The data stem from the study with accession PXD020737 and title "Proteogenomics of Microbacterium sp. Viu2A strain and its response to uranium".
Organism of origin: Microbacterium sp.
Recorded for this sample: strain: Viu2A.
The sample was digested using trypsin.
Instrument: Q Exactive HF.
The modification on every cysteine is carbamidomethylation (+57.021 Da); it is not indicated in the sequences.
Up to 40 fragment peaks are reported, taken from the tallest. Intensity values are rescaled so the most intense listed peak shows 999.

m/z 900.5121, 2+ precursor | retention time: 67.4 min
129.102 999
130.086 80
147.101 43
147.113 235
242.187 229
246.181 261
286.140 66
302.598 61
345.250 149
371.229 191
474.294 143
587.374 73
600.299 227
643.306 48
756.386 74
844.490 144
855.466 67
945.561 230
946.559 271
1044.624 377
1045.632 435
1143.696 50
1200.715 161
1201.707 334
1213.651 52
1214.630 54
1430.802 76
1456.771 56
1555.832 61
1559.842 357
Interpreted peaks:
- y1-H2O, 129.10
- y1-NH3, 130.09
- y1, 147.11
- b2, 242.19
- y2, 246.18
- y3, 345.25
- b3, 371.23
- y4, 474.29
- y5, 587.37
- b5, 600.30
- b7, 756.39
- b8, 855.47
- y9, 945.56
- y9 M+1, 946.56
- y10, 1044.62
- y10 M+1, 1045.63
- y11, 1143.70
- y12, 1200.72
- b12, 1213.65
First choice: IKENDGVVTGTVIEVVK
Match confidence: secure, 99%
Other contenders: none
Modified residues: none
Chemical formula: C79H138N20O27
Precursor error: +3.1 ppm
Intensity explained: 77%
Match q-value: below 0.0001
Neutral mass: 1799.010 Da
Stretches of unproven order: I1-K2, N4-D5, T9-V12